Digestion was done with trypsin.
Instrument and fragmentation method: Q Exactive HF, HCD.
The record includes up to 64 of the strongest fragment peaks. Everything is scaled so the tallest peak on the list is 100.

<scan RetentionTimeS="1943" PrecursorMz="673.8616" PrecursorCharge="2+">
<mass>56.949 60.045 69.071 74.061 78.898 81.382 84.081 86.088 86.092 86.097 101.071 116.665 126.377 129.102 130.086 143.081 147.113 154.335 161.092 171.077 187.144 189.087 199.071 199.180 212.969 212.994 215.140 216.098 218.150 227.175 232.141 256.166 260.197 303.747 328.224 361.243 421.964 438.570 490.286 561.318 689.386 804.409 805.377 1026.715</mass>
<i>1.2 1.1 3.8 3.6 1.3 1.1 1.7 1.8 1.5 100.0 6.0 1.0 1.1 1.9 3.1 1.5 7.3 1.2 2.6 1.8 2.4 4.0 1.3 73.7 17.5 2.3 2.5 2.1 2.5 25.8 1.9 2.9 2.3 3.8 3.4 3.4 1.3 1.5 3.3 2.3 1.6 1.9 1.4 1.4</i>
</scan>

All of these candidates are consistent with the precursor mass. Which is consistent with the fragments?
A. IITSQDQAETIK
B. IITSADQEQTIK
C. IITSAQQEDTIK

Option A: IITSQDQAETIK.

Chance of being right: 0.99
Assigned peaks:
- 147.113: y1 +K
- 260.197: y2 +I
- 361.243: y3 +T
- 490.286: y4 +E
- 561.318: y5 +A
- 689.386: y6 +Q
- 804.409: y7 +D
- 227.175: b2 +II
- 328.224: b3 +T
- 129.102: y1-18
- 130.086: y1-17
- 199.180: a2
- 161.092: TS-28 internal
- 171.077: TS-18 internal
- 187.144: IT-28 internal
- 189.087: TS internal
- 215.140: IT internal
- 216.098: SQ internal
- 60.045: S immonium
- 74.061: T immonium
- 84.081: K-17 immonium
- 86.097: L/I immonium
- 101.071: Q immonium